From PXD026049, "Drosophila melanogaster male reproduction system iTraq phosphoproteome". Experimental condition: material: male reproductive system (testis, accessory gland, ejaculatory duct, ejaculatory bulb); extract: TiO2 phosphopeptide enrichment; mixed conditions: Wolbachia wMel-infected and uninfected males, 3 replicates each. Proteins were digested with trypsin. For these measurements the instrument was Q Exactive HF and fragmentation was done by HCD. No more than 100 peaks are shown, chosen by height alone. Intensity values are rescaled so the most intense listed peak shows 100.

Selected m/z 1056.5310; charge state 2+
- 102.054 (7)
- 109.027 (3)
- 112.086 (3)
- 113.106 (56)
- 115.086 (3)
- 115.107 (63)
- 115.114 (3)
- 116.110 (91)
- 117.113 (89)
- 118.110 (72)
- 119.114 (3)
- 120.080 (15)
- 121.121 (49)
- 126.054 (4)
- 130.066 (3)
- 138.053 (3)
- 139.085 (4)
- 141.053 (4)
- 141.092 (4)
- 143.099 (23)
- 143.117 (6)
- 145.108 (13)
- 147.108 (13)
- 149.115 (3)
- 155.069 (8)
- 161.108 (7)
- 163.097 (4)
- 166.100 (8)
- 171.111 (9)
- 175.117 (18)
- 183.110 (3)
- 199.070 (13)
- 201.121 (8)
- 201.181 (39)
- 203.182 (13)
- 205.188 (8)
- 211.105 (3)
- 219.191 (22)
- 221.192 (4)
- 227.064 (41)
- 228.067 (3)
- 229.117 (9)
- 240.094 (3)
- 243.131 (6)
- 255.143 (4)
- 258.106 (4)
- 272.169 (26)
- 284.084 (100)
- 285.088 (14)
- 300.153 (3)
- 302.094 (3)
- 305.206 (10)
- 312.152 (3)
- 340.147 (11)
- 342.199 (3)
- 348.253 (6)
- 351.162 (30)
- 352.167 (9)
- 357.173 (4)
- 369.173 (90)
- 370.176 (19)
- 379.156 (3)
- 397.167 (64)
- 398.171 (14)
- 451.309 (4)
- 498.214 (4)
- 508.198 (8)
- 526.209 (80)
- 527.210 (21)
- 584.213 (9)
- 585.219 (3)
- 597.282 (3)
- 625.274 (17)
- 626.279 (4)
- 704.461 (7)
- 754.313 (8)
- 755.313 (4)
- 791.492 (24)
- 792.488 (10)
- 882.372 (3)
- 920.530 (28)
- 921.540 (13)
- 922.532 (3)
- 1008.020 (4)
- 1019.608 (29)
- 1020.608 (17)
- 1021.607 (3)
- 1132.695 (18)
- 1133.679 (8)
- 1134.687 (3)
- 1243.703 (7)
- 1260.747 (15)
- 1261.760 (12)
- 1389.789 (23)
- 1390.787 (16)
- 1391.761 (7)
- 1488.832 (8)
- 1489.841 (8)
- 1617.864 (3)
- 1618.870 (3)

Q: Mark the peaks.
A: 175.117 (y1); 272.169 (y2); 704.461 (y3); 791.492 (y4); 920.530 (y5); 1019.608 (y6); 1132.695 (y7); 1260.747 (y8); 1389.789 (y9); 1488.832 (y10); 255.143 (y2-NH3); 1243.703 (y8-NH3); 227.064 (b2-H3PO4); 284.084 (b3-H3PO4); 397.167 (b4-H3PO4); 526.209 (b5-H3PO4); 625.274 (b6-H3PO4); 754.313 (b7-H3PO4); 882.372 (b8-H3PO4); 143.117 (GI-CO internal); 171.111 (GI internal); 201.121 (EV-CO internal); 211.105 (EV-H2O internal); 229.117 (EV internal); 240.094 (EQ-H2O internal); 243.131 (IE internal); 258.106 (EQ internal); 300.153 (GIE internal); 342.199 (IEV internal); 357.173 (VEQ internal); 102.054 (imm. E); 112.086 (imm. R-NH3); 113.106 (reporter ion); 115.107 (reporter ion); 115.114 (reporter ion); 116.110 (reporter ion); 117.113 (reporter ion); 118.110 (reporter ion); 119.114 (reporter ion); 121.121 (reporter ion); 228.067 (b2-H3PO4 iso1); 285.088 (b3-H3PO4 iso1); 398.171 (b4-H3PO4 iso1); 527.210 (b5-H3PO4 iso1); 626.279 (b6-H3PO4 iso1); 755.313 (b7-H3PO4 iso1); 792.488 (y4 iso1); 921.540 (y5 iso1); 1020.608 (y6 iso1); 1021.607 (y6 iso2); 1261.760 (y8 iso1); 1390.787 (y9 iso1); 1489.841 (y10 iso1)

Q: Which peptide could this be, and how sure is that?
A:
1) [+42.0106]-S[+79.9663]DGIEVEQLVESK[+304.2054]PR - firm

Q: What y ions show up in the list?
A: y1, y2, y3, y4, y5, y6, y7, y8, y9 and y10.

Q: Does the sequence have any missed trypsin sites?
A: No missed sites.

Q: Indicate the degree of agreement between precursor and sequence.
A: Calculation gives m/z 1056.5300, hence an error of +1.0 ppm.

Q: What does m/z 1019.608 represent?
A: The peak at m/z 1019.608 is the ion y6, which here means the last 6 residues (VESKPR), charge 1+.